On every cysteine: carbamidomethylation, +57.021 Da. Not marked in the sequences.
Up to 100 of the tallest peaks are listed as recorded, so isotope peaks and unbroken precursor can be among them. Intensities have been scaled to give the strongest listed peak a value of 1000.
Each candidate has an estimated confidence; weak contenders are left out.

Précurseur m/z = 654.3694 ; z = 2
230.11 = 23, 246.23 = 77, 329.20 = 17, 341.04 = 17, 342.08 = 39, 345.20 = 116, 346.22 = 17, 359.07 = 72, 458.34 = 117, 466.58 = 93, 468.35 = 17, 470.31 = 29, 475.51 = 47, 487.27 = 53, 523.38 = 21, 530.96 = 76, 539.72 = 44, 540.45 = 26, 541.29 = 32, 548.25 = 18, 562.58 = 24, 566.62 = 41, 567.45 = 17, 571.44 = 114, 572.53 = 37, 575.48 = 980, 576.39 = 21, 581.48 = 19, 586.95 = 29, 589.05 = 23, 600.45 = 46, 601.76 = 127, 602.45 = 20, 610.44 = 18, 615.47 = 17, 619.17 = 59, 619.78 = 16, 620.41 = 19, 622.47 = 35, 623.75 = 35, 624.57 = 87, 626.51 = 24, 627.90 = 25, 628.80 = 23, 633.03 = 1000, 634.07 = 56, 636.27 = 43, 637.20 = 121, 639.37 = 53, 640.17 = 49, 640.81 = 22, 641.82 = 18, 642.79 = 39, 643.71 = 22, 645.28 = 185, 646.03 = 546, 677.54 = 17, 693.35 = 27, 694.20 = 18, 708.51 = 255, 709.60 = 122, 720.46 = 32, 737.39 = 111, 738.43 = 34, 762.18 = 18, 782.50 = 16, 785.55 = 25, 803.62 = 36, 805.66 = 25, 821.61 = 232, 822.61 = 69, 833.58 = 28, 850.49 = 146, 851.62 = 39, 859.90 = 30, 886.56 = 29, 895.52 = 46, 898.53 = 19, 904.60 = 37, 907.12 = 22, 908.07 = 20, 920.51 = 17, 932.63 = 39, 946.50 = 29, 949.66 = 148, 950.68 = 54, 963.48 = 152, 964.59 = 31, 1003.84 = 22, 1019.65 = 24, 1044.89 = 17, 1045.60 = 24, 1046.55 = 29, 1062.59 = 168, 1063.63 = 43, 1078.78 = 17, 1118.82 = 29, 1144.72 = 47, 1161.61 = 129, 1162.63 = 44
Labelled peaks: 575.48 = y10^2+, 708.51 = y6, 821.61 = y7, 645.28 = precursor-18^2+, 1062.59 = b9, 963.48 = b8, 949.66 = y8, 850.49 = b7, 1161.61 = b10, 709.60 = y6 13C, 458.34 = y4, 345.20 = y3, 571.44 = y5, 737.39 = b6, 246.23 = y2, 359.07 = b3, 822.61 = y7 13C, 950.68 = y8 13C, 487.27 = b4, 1144.72 = b10-17, 1162.63 = b10 13C, 1063.63 = b9 13C, 851.62 = b7 13C, 932.63 = y8-17, 572.53 = y5 13C, 803.62 = y7-18, 738.43 = b6 13C, 964.59 = b8 13C, 946.50 = b8-17, 1045.60 = b9-17, 230.11 = b2
Proposed sequence: (carb)-DAEQLHIIVVK
Estimated confidence: fairly high, 85%
Other possibilities: something else (very low, 15%)
PTMs: carbamylation on the N-terminus
Calculated monoisotopic mass: 1306.7245 Da
Cleavages seen: 10 of 10
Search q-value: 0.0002
Source protein: Chemotaxis protein CheA (cheA, P29072)
Species: Bacillus subtilis
Order not fixed by the main ion series: none

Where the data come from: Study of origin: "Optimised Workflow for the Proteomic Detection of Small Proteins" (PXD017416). Organism of origin: Bacillus subtilis subsp. subtilis str. 168. Recorded for this sample: strain: 168 trp+; material: cells; extract: Lys-C digest; method: LTQ Orbitrap Elite, CID. Fragmentation: CID. Expect fragment mass errors of up to 0.5 m/z.